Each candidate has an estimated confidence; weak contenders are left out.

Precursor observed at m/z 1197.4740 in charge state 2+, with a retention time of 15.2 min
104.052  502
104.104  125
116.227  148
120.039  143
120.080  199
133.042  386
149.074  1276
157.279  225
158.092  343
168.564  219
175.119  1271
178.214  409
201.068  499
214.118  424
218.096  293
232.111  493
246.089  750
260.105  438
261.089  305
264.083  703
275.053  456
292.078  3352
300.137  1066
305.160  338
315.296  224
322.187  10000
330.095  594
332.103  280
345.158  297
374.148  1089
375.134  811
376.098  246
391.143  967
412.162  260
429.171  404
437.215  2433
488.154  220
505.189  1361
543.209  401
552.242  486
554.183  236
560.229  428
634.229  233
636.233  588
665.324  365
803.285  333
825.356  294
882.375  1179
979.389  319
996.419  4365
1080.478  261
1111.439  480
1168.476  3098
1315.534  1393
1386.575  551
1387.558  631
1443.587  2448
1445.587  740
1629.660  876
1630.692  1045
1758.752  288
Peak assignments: 175.119 y1 +R | 322.187 y2 +F | 437.215 y3 +D | 552.242 y4 +D | 665.324 y5 +L | 825.356 y6 +C(cam) | 882.375 y7 +G | 996.419 y8 +N | 1111.439 y9 +D | 1168.476 y10 +G | 1315.534 y11 +F | 1386.575 y12 +A | 1443.587 y13 +G | 1629.660 y14 +W | 292.078 b2 +MC(cam) | 391.143 b3 +V | 505.189 b4 +N | 636.233 b5 +M | 158.092 y1-NH3 | 305.160 y2-NH3 | 979.389 y8-NH3 | 264.083 a2 | 214.118 internal VN | 218.096 internal NM-CO | 232.111 internal C(cam)V-CO | 246.089 internal NM | 260.105 internal C(cam)V | 261.089 internal ME | 332.103 internal NGC(cam) | 345.158 internal VNM | 374.148 internal C(cam)VN | 375.134 internal NME | 104.052 immonium M | 120.080 immonium F | 133.042 immonium C(cam)
Call: MC(cam)VNMEWGAFGDNGC(cam)LDDFR [confident, 99%]
Molecular formula: C100H144N28O33S4
Theoretical neutral mass: 2392.9333 Da

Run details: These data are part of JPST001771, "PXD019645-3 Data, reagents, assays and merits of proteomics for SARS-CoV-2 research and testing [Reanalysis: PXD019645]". Recorded for this sample: material: cells. Cleaved with trypsin. Spectra from Orbitrap Fusion Lumos.